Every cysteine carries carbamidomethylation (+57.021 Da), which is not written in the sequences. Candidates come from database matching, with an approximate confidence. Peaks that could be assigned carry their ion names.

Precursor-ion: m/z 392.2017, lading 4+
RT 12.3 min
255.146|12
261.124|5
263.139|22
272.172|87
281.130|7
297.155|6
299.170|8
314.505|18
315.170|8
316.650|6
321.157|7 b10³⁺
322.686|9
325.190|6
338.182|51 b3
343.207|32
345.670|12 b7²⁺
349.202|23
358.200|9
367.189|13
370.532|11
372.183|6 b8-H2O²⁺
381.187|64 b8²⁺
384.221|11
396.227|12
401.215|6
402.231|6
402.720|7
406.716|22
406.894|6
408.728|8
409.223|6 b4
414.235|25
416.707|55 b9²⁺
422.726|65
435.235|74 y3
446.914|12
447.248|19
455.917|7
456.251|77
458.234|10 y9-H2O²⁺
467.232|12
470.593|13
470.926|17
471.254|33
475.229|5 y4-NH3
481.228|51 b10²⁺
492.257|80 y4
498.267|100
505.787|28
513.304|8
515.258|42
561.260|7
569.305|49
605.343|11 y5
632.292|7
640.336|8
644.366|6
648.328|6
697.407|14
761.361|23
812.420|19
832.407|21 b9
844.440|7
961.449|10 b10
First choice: TVHAHSGAAELGPYR
Posterior probability: 98%
Share of listed intensity explained: 32% | Protein match: Glutamine--fructose-6-phosphate aminotransferase [isomerizing] (glmS, Q1DF02) | Location: 256-270 | Stretches of unproven order: T1-H3, H5-G7, P13-R15

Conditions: Derived from Myxococcus xanthus DK 1622. Conditions of this sample: strain: DK1622 background; material: cells. Proteolysis was carried out with trypsin. For these measurements the instrument was Orbitrap Exploris 480 and fragmentation was done by HCD.